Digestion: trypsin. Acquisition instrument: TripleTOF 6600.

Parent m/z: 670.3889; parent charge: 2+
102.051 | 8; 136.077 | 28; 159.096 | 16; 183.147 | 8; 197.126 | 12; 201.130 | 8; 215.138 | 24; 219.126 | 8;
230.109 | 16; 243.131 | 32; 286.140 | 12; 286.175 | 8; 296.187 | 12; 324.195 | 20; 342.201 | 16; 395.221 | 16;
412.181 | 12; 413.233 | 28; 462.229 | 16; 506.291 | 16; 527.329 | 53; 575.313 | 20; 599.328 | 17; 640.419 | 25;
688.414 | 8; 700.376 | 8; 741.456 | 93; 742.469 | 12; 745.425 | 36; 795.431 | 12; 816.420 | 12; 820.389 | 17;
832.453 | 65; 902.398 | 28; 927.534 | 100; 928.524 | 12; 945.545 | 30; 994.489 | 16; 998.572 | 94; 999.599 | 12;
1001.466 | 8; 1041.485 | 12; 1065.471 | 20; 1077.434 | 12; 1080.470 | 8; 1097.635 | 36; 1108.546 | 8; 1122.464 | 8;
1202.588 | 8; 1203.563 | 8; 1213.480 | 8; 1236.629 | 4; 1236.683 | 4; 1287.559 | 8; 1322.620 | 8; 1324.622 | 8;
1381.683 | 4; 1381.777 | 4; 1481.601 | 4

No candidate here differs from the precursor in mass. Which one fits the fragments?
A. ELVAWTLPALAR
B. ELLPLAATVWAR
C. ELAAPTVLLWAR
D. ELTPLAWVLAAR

Answer: A

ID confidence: near certain, 99%
Fragment matches: 215.138 a2; 243.131 b2; 324.195 b3-H2O; 342.201 b3; 395.221 b4-H2O; 413.233 b4; 527.329 y5; 599.328 b5; 640.419 y6; 700.376 b6; 741.456 y7; 795.431 b7-H2O; 927.534 y8; 998.572 y9; 1097.635 y10